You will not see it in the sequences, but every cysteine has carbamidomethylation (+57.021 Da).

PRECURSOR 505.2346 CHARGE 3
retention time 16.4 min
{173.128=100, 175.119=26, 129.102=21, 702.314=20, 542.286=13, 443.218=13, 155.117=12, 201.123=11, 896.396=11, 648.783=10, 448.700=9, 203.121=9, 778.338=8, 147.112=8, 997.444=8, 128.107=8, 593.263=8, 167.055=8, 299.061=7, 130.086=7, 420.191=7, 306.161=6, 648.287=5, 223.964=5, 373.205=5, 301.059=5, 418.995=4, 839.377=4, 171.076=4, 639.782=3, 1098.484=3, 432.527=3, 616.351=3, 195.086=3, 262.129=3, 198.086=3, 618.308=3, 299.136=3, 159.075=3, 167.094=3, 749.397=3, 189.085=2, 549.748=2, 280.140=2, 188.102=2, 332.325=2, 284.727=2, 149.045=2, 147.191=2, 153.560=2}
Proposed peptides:
1. TVQSTTGHCVHMR (very high)
Modified residues: only the fixed ones
Elemental formula: C60H100N22O20S2
Monoisotopic mass: 1512.6926 Da
Backbone bonds with an ion: 11 of 12
Source protein: Heterogeneous nuclear ribonucleoprotein F (Hnrnpf, Q9Z2X1)
Location: 282-294
Protein's organism: Mus musculus
Precursor neutral mass: 1512.682 Da
Specificity: one end was not made by the enzyme
Assigned peaks: y1 at 175.12, y2 at 306.16, y3 at 443.22, y4 at 542.29, y5 at 702.31, y6 at 839.38, y6²⁺ at 420.19, y7 at 896.40, y7²⁺ at 448.70, y8 at 997.44, y9 at 1098.48, y9²⁺ at 549.75, y10²⁺ at 593.26, b2 at 201.12, b6 at 618.31, y11-H2O²⁺ at 648.29, y11-NH3²⁺ at 648.78, a2 at 173.13, internal-TG at 159.08, internal-GH-CO at 167.09, internal-ST-H2O at 171.08, internal-ST at 189.09, internal-GH at 195.09

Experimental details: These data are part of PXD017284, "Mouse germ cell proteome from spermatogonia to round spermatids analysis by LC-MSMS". Sample source (organism): Mus musculus. The sample: material: male germ cells; fraction: fraction 3. Proteolysis: trypsin. The spectra come from Q Exactive HF, and fragmentation was by HCD.